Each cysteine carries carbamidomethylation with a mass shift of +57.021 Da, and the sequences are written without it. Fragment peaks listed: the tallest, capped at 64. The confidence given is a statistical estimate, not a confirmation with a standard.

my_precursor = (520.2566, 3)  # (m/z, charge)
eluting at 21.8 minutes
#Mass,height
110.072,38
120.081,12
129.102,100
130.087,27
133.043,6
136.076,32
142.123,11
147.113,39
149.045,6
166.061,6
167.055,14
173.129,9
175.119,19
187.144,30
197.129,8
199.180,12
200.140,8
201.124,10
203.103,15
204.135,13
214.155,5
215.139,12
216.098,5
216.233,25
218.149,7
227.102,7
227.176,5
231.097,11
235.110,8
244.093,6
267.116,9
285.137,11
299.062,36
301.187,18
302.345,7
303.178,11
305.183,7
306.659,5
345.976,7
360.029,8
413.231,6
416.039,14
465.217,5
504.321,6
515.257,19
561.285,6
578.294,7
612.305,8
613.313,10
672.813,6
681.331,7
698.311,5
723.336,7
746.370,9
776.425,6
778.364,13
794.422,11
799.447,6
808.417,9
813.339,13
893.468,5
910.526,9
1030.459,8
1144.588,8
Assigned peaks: 147.113 y1 | 204.135 y2 | 305.183 y3 | 465.217 y4 | 578.294 y5 | 778.364 y7 | 1030.459 y9 | 672.813 y12++ | 723.336 y13++ | 215.139 b2 | 129.102 y1-H2O | 130.087 y1-NH3 | 197.129 b2-H2O | 698.311 b13-NH3++ | 187.144 a2 | 301.187 a3 | 110.072 imm(H) | 133.043 imm(C(cam))
Interpretation: ITNSIDHAELCTGK
Confidence: 99%
Mods: only the fixed ones
Calculated monoisotopic mass: 1557.7457 Da
Precursor mass error: +1.5 ppm
Bond coverage: 9 of 13
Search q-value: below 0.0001

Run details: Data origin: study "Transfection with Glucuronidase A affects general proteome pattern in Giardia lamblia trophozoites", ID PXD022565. The sample is from Giardia duodenalis assemblage B. Experimental condition: strain: WBC6; material: trophozoites; genotype: wild type (untransfected); medium: modified TYI-S-33. Cleavage enzyme: trypsin. Recorded with HCD fragmentation (instrument: Q Exactive HF).